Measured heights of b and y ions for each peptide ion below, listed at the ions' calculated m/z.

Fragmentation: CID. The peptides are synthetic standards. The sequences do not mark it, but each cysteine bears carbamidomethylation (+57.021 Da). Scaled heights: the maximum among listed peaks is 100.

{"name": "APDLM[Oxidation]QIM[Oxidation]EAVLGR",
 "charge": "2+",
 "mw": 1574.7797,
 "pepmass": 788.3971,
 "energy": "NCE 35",
 "peaks": {"232.140": [27, "y2"], "284.124": [20, "b3"], "345.224": [87, "y3"], "397.208": [20, "b4"], "444.293": [53, "y4"], "452.750": [7, "y8 2+"], "515.330": [53, "y5"], "516.779": [20, "y9 2+"], "544.244": [40, "b5"], "590.297": [13, "y10 2+"], "644.373": [53, "y6"], "646.839": [20, "y11 2+"], "672.302": [27, "b6"], "752.879": [100, "y13 2+"], "791.408": [13, "y7"], "904.492": [80, "y8"], "932.422": [13, "b8"], "1032.551": [100, "y9"], "1061.464": [20, "b9"], "1132.501": [27, "b10"], "1179.586": [73, "y10"], "1231.570": [53, "b11"], "1292.670": [13, "y11"], "1344.654": [40, "b12"], "1407.697": [20, "y12"]}}

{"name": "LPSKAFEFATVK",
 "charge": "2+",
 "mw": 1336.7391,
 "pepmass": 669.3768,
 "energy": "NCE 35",
 "peaks": {"211.144": [3, "b2"], "246.181": [3, "y2"], "298.176": [4, "b3"], "347.229": [4, "y3"], "418.266": [3, "y4"], "426.271": [12, "b4"], "460.747": [2, "b8 2+"], "497.308": [9, "b5"], "520.792": [15, "y9 2+"], "546.790": [2, "b10 2+"], "564.308": [24, "y10 2+"], "565.334": [17, "y5"], "596.324": [1, "b11 2+"], "612.835": [100, "y11 2+"], "644.377": [5, "b6"], "694.377": [10, "y6"], "773.419": [10, "b7"], "841.445": [41, "y7"], "912.483": [57, "y8"], "920.488": [4, "b8"], "991.525": [6, "b9"], "1040.578": [12, "y9"], "1092.572": [9, "b10"], "1127.609": [25, "y10"], "1191.641": [9, "b11"], "1224.662": [2, "y11"]}}

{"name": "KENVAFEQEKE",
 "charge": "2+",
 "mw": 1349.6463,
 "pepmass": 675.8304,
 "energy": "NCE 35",
 "peaks": {"258.145": [17, "b2"], "276.155": [23, "y2"], "345.184": [2, "b6 2+"], "372.188": [6, "b3"], "405.198": [12, "y3"], "409.706": [2, "b7 2+"], "440.706": [3, "y7 2+"], "471.256": [30, "b4"], "473.735": [1, "b8 2+"], "533.257": [17, "y4"], "538.256": [4, "b9 2+"], "542.293": [32, "b5"], "547.262": [6, "y9 2+"], "602.304": [23, "b10 2+"], "611.783": [49, "y10 2+"], "662.299": [33, "y5"], "689.362": [35, "b6"], "809.368": [54, "y6"], "818.404": [38, "b7"], "880.405": [92, "y7"], "946.463": [33, "b8"], "979.473": [15, "y8"], "1075.505": [100, "b9"], "1093.516": [37, "y9"], "1203.600": [8, "b10"], "1222.559": [47, "y10"]}}

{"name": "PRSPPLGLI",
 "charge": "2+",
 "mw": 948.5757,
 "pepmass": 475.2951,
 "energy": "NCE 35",
 "peaks": {"245.186": [3, "y2"], "254.161": [3, "b2"], "302.207": [2, "y3"], "324.695": [2, "b6 2+"], "341.193": [1, "b3"], "353.206": [8, "b7 2+"], "409.748": [100, "b8 2+"], "609.397": [2, "y6"], "648.383": [11, "b6"], "696.429": [3, "y7"], "705.404": [18, "b7"], "818.488": [14, "b8"]}}